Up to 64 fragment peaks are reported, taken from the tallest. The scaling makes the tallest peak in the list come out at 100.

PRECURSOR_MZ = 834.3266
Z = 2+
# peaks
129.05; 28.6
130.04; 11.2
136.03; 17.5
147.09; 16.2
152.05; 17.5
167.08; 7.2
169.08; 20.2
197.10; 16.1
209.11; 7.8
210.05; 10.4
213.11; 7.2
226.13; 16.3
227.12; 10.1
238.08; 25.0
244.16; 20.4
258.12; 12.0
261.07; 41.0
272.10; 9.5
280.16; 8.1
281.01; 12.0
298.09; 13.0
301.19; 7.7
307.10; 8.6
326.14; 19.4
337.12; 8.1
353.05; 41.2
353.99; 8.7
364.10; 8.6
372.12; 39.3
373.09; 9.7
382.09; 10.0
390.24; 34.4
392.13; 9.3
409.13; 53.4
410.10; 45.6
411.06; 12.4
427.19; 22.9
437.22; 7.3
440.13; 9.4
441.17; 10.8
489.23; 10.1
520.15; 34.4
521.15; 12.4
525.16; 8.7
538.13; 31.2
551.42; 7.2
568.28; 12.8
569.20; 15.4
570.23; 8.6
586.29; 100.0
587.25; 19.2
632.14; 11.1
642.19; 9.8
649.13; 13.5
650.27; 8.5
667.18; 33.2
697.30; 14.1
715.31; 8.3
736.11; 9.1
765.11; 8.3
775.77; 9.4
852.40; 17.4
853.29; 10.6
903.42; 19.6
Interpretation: (-17.03)-QS(+79.97)GDGQESTEPVENK - secure
Modifications: cyclisation to pyroglutamate on the N-terminus and phosphorylation on S2 | Calculated mass: 1666.6360 Da | Source protein: Protein CASC3 (Casc3, Q8K3W3) | Protein positions: 144-158 | Protein's organism: Mus musculus | Stretches of unproven order: Q1-E7
Labelled peaks: 129.05 = y1-H2O; 147.09 = y1; 238.08 = b3-H3PO4; 261.07 = y2; 353.05 = b4-H3PO4; 353.99 = b4-H3PO4 isotope; 372.12 = y3-H2O; 373.09 = y3-H2O isotope; 390.24 = y3; 409.13 = y7 2+; 489.23 = y4; 538.13 = b6-H3PO4; 568.28 = y5-H2O; 586.29 = y5; 587.25 = y5 isotope; 667.18 = b7-H3PO4; 697.30 = y6-H2O; 715.31 = y6; 765.11 = b7; 903.42 = y8

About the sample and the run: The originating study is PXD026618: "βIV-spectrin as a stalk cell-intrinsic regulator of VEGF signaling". This one is from Mus musculus. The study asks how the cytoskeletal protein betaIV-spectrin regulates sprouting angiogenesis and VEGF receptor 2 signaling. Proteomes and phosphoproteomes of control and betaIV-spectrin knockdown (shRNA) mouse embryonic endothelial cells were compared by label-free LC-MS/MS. Instrument used: Orbitrap Fusion Lumos. Low-resolution MS/MS; allow 0.5 m/z on fragment masses.